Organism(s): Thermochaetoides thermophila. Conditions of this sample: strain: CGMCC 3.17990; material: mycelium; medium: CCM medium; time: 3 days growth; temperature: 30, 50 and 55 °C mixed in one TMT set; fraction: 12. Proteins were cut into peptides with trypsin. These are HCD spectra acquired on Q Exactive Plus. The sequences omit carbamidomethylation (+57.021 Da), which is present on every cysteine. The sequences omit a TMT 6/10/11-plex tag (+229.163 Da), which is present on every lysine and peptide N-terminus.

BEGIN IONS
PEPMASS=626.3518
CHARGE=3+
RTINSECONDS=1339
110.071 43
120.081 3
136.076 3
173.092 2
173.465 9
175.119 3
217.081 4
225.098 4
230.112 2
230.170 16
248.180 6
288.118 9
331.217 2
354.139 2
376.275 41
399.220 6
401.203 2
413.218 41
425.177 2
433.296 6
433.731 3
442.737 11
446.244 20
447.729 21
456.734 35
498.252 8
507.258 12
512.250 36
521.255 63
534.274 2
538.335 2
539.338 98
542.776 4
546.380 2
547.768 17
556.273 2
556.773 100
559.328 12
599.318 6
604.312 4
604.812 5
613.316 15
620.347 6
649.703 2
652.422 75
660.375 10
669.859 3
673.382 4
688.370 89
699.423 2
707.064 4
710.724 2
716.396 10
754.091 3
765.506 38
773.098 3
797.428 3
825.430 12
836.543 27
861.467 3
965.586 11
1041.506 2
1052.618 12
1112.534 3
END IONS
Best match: TDLEHSEALLYK, probability 0.99
Mods: only the fixed ones
Calculated monoisotopic mass: 1876.0348 Da
Matched intensity: 88%
Bonds covered: 11 of 11
Species: Chaetomium thermophilum
Observed mass: 1876.034 Da
Stretches of unproven order: none
Marked peaks: y1+ = 376.28, y2+ = 539.34, y3+ = 652.42, y4+ = 765.51, y5+ = 836.54, y6+ = 965.59, y7+ = 1052.62, b1+ = 331.22, b2+ = 446.24, b3+ = 559.33, b4+ = 688.37, b5+ = 825.43, b5++ = 413.22, b6++ = 456.73, b7+ = 1041.51, b7++ = 521.26, b8+ = 1112.53, b8++ = 556.77, b9++ = 613.32, b10++ = 669.86, b6-H2O++ = 447.73, b7-H2O++ = 512.25, b8-H2O++ = 547.77, b9-H2O++ = 604.31, a4+ = 660.38, prec-H2O+++ = 620.35, int. SE = 217.08, int. HS = 225.10, int. SEA = 288.12, int. EHS = 354.14, int. SEAL = 401.20, int. HSEA = 425.18, H immonium = 110.07, Y immonium = 136.08, whole tag = 230.17, b9-H2O++ 13C = 604.81